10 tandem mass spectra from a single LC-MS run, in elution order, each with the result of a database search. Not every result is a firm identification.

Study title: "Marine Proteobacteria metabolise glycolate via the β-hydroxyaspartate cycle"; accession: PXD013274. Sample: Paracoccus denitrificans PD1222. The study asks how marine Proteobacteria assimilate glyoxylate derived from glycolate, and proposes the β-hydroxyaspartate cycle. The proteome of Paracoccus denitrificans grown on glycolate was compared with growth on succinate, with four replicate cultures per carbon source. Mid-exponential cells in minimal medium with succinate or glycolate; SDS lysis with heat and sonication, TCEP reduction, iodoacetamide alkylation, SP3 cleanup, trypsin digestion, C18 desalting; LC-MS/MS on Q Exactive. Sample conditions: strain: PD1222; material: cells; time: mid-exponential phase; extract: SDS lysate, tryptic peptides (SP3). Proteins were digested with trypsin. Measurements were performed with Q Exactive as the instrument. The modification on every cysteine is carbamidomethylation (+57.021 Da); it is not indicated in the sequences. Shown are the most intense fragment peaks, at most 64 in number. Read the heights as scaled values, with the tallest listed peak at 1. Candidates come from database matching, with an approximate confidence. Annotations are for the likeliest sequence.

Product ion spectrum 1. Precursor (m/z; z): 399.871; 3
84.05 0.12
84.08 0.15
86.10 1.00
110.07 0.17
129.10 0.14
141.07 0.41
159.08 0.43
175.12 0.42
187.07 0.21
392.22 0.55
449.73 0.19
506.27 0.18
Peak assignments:
86.10  imm L/I
392.22  y6 2+
159.08  a2
175.12  y1
187.07  b2
449.73  y7 2+
506.27  y8 2+
110.07  imm H
84.05  imm E-H2O
Proposed peptide: GEIDHDSLRR
Match probability: 90%
Theoretical neutral mass: 1196.5898 Da

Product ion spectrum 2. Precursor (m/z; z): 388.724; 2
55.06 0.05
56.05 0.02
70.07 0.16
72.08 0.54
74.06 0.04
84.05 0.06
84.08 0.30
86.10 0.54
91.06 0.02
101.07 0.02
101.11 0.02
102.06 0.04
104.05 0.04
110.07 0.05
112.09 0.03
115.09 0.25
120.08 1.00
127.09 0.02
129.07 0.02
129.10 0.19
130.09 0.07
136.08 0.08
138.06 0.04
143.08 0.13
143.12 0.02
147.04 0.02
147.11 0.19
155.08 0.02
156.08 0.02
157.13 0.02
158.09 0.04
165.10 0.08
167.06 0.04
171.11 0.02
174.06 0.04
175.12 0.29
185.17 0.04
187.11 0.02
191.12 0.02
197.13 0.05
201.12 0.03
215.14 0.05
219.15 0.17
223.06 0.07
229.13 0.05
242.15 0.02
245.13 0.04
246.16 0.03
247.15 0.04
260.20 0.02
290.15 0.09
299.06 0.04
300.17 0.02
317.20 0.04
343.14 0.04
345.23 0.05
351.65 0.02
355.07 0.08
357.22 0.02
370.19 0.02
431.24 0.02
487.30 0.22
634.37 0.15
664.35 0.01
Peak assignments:
120.08  imm F
72.08  imm V
175.12  y1
115.09  a2
487.30  y5
219.15  internal-FV-CO
634.37  y6
143.08  b2
290.15  b3
229.13  y2-NH3
317.20  y3
247.15  internal-FV
158.09  y1-NH3
112.09  imm R-NH3
246.16  y2
143.12  internal-VA-CO
300.17  y3-NH3
242.15  internal-VAA
171.11  internal-VA
Proposed peptide: AAFVAAAR
Match probability: 55%
Alternative assignments: another sequence or form, 45%

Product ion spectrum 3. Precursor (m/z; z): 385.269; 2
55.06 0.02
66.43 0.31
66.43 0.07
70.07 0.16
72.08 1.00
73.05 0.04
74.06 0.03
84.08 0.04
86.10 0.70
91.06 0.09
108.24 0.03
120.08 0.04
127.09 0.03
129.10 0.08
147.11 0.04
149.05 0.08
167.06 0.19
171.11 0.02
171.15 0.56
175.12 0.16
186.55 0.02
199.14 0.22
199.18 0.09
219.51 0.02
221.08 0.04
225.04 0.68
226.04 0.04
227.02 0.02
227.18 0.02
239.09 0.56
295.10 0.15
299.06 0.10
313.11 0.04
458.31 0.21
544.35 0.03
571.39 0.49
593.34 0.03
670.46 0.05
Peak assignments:
72.08  imm V
86.10  imm L/I
171.15  a2
571.39  y5
199.14  b2
458.31  y4
175.12  y1
199.18  internal-LL-CO
670.46  y6
227.18  internal-LL
171.11  internal-LG
Proposed peptide: VVLGLLR
Match probability: 60%
Alternative assignments: another sequence or form, 40%

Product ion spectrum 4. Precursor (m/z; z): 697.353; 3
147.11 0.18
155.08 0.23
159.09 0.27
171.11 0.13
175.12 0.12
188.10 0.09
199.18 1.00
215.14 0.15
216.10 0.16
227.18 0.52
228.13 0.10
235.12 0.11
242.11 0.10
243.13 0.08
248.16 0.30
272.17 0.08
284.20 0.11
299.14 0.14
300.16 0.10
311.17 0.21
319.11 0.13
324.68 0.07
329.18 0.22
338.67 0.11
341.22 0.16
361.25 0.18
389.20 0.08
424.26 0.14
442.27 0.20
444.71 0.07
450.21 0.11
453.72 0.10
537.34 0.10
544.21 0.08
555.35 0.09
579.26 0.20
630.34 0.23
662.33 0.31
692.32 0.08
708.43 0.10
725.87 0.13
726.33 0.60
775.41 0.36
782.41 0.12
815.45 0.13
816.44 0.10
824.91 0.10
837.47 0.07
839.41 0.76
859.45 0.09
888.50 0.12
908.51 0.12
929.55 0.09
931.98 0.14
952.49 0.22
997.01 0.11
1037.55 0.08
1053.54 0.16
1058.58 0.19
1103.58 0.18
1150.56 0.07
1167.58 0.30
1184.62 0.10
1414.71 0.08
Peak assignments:
248.16  y2
155.08  b2
361.25  y3
147.11  y1
908.51  y8
997.01  y18 2+
338.67  b7 2+
453.72  b9 2+
242.11  b3
824.91  y14 2+
1184.62  y10
708.43  y6
1414.71  y12
1037.55  y9
389.20  b8 2+
444.71  b9-H2O 2+
837.47  y7
Proposed peptide: PGSVTPHTEFEAEAYILTK
Match probability: 90%
Theoretical neutral mass: 2089.0368 Da

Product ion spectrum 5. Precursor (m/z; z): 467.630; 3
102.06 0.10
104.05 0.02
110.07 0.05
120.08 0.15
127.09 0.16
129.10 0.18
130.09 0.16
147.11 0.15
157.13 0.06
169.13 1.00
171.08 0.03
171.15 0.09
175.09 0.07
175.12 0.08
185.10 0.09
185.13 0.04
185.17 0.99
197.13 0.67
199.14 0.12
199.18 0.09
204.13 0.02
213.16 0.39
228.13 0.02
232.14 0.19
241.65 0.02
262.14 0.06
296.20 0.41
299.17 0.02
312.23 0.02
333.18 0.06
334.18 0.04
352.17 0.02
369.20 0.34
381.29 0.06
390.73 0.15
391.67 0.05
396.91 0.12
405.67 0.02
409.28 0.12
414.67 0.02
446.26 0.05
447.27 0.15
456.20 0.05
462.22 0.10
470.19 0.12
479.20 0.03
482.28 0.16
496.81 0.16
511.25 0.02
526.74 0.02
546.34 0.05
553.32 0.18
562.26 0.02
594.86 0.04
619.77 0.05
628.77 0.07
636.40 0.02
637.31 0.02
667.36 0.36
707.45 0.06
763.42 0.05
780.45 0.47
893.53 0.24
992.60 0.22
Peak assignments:
169.13  internal-VP-CO
185.17  a2
197.13  internal-VP
780.45  y7
296.20  internal-VPV
213.16  b2
667.36  y6
369.20  y3
893.53  y8
992.60  y9
232.14  y2
553.32  y5
482.28  y4
496.81  y9 2+
447.27  y8 2+
390.73  y7 2+
409.28  b4
199.14  internal-VV
396.91  y11 3+
185.10  y3 2+
171.15  internal-VV-CO
175.12  y1
381.29  a4
157.13  internal-AL-CO
110.07  imm H
546.34  y10 2+
763.42  y7-NH3
594.86  y11 2+
334.18  y6 2+
185.13  internal-AL
241.65  y4 2+
228.13  internal-LN
636.40  internal-PVVILN
312.23  internal-VVI
299.17  internal-LNA
352.17  y3-NH3
Proposed peptide: LVPVVILNALHGR
Match probability: 90%
Theoretical neutral mass: 1399.8664 Da

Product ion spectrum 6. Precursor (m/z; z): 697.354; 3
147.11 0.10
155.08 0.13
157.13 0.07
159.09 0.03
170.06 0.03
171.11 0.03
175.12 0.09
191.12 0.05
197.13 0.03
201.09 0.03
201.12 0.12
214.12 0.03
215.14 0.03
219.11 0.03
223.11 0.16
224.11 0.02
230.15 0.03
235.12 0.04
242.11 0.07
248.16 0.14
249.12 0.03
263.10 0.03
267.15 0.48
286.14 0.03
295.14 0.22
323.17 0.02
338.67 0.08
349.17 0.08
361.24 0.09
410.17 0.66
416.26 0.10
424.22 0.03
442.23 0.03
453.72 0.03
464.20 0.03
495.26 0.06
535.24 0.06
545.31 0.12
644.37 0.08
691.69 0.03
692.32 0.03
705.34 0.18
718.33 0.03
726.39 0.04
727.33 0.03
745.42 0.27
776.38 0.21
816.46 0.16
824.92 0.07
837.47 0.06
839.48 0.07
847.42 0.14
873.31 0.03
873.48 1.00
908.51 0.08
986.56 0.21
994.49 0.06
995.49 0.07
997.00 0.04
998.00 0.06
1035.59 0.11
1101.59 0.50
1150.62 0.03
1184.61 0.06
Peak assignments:
776.38  y13 2+
248.16  y2
155.08  b2
147.11  y1
361.24  y3
338.67  b7 2+
908.51  y8
242.11  b3
824.92  y14 2+
837.47  y7
1184.61  y10
997.00  y18 2+
442.23  b5
727.33  b14 2+
453.72  b9 2+
424.22  b5-H2O
214.12  a3
230.15  y2-H2O
718.33  b14-H2O 2+
323.17  b4-H2O
Proposed peptide: PGSVTPHTEFEAEAYILTK
Match probability: 90%
Theoretical neutral mass: 2089.0368 Da
Probable co-eluting peptide: SYDGNCLVNAFAAGLADSDK (3+, m/z 696.65): y3 349.17, y4 464.20, y5 535.24, y7 705.34, y9 847.42, y10 994.49

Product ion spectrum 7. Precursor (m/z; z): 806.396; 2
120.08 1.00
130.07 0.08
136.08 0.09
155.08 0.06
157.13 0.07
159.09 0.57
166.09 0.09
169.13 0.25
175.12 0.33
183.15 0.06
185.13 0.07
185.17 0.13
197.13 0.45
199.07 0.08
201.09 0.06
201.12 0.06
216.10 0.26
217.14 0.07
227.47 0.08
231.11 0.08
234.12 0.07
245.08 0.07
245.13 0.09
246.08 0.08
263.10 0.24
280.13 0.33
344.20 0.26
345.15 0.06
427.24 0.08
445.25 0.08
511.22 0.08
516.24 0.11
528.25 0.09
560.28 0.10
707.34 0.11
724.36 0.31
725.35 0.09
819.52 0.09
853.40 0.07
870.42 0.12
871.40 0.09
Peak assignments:
120.08  imm F
159.09  imm W
197.13  internal-VP
280.13  y2
724.36  y6
344.20  internal-PVF
216.10  internal-TN
169.13  internal-VP-CO
263.10  y2-NH3
870.42  b8-H2O
707.34  y6-NH3
871.40  b8-NH3
528.25  y4
166.09  y1
511.22  y4-NH3
445.25  internal-PVFT
345.15  b3
Proposed peptide: GTWTNTQVPVFTNF
Match probability: 80%
Alternative assignments: another sequence or form, 20%

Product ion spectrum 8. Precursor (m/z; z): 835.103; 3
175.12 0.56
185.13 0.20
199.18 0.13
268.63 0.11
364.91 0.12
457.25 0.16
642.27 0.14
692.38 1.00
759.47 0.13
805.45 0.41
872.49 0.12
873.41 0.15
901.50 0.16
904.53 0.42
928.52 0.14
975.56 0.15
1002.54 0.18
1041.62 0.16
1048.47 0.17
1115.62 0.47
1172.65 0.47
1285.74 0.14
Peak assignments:
692.38  y6
175.12  y1
904.53  y8
805.45  y7
185.13  internal-IA
975.56  y9
Proposed peptide: GSMSLIANPDGGSLDLAVLPTFATR
Match probability: 60%
Alternative assignments: another sequence or form, 40%

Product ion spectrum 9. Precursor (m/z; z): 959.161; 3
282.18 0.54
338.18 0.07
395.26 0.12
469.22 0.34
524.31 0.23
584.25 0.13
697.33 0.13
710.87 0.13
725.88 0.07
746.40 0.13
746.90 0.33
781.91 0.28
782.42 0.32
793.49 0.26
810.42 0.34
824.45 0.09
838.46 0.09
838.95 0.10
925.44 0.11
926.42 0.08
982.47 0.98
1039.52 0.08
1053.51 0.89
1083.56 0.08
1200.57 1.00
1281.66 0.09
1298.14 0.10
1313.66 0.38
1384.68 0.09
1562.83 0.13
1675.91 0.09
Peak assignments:
1200.57  y10
982.47  y8
1053.51  y9
282.18  b3
1313.66  y11
810.42  y6
469.22  y3
782.42  b16 2+ 13C
781.91  b16 2+
793.49  b7
524.31  b5
1562.83  b16
746.40  b15 2+
710.87  b14 2+
584.25  y4
697.33  y5
395.26  b4
925.44  y7
1675.91  b17
1384.68  y12
838.46  b17 2+
338.18  y2
Proposed peptide: PAILEIRPGTGGEEAALFAGDLLDMYR
Match probability: 90%
Theoretical neutral mass: 2874.4586 Da

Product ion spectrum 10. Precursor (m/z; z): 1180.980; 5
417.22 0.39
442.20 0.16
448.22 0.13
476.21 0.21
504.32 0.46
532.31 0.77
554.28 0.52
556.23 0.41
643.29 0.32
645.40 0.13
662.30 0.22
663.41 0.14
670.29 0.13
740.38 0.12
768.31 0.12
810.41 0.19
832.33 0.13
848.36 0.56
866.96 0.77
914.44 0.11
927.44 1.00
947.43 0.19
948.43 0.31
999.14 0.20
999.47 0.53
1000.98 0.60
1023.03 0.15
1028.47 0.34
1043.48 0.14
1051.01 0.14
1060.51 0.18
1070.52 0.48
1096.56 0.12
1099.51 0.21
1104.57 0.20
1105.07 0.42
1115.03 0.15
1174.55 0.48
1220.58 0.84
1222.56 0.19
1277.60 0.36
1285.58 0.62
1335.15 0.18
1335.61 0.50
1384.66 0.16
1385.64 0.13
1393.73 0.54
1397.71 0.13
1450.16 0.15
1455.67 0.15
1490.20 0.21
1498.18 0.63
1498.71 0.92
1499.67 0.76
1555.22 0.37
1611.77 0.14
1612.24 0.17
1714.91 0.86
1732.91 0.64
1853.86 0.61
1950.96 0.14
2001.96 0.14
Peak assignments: -
Proposed peptide: no reliable match